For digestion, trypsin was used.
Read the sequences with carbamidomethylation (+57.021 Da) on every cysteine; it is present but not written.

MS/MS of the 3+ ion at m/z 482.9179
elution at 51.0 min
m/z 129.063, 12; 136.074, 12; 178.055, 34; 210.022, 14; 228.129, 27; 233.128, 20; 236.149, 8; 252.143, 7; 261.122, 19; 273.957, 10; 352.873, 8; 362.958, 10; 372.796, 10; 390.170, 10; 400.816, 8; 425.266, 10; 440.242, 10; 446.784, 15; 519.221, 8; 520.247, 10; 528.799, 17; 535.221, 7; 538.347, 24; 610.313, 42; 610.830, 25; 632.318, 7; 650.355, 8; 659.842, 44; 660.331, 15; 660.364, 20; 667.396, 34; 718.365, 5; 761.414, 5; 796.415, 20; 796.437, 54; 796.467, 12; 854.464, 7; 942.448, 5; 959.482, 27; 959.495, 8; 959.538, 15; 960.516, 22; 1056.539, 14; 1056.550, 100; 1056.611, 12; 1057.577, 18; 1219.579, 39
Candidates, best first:
1. GAVYPYEELLHR, 0.99
Matched intensity: 40%; Backbone bonds with an ion: 8 of 11; Residues the ladder does not order: G1-A2, L10-R12
Annotated peaks: 136.07 [immonium Y], 390.17 [internal PYE], 425.27 [y(3)], 538.35 [y(4)], 610.31 [y(9)(2+)], 650.36 [y(5)-NH3], 659.84 [y(10)(2+)], 667.40 [y(5)], 796.44 [y(6)], 959.50 [y(7)], 1056.55 [y(8)]